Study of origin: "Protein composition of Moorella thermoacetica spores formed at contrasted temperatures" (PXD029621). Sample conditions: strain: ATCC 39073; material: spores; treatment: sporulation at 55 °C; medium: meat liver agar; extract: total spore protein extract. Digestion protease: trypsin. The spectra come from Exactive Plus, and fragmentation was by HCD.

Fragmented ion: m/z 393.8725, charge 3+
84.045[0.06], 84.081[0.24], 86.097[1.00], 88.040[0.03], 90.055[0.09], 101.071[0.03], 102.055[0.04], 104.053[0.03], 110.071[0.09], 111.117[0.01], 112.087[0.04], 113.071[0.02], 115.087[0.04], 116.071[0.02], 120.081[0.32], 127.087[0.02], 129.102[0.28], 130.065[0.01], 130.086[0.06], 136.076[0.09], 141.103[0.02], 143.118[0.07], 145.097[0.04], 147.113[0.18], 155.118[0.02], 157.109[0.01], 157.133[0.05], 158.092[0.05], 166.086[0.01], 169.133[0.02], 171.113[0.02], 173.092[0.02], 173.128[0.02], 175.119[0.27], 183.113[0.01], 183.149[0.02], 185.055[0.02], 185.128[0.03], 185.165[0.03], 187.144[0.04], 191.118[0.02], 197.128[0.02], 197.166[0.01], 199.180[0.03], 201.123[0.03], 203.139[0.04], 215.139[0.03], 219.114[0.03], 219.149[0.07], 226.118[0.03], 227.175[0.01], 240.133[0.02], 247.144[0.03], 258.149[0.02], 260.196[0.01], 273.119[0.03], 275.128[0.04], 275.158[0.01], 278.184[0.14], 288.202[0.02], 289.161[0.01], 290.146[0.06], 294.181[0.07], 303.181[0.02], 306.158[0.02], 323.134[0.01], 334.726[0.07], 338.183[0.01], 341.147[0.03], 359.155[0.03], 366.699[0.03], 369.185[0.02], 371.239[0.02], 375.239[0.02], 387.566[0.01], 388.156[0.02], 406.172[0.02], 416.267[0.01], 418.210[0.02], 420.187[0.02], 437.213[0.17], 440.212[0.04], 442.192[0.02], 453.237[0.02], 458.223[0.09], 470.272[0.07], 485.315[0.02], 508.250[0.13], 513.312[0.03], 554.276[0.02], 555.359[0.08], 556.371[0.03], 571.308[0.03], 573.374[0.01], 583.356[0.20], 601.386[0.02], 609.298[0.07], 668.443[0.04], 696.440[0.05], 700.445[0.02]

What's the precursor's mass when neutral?
The m/z less the proton mass (1.00728), all multiplied by 3, is 1178.596 Da.

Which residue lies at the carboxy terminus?
Arginine, symbol R.

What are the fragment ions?
175.119 -> y_1 +R | 290.146 -> y_2 +D | 437.213 -> y_3 +F | 508.250 -> y_4 +A | 609.298 -> y_5 +T | 359.155 -> b_3 +DDK | 458.223 -> b_4 +V | 571.308 -> b_5 +I | 157.109 -> y_1-H2O | 158.092 -> y_1-NH3 | 273.119 -> y_2-NH3 | 420.187 -> y_3-NH3 | 341.147 -> b_3-H2O | 440.212 -> b_4-H2O | 554.276 -> b_5-NH3 | 88.040 -> a_1 | 145.097 -> int TA-CO | 173.092 -> int TA | 187.144 -> int IT-CO | 191.118 -> int AF-CO | 197.128 -> int IT-H2O | 215.139 -> int IT | 219.114 -> int AF | 84.081 -> imm K-NH3 | 86.097 -> imm L/I | 112.087 -> imm R-NH3 | 120.081 -> imm F

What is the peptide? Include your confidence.
DDKVITAFDR
Est. probability: 0.99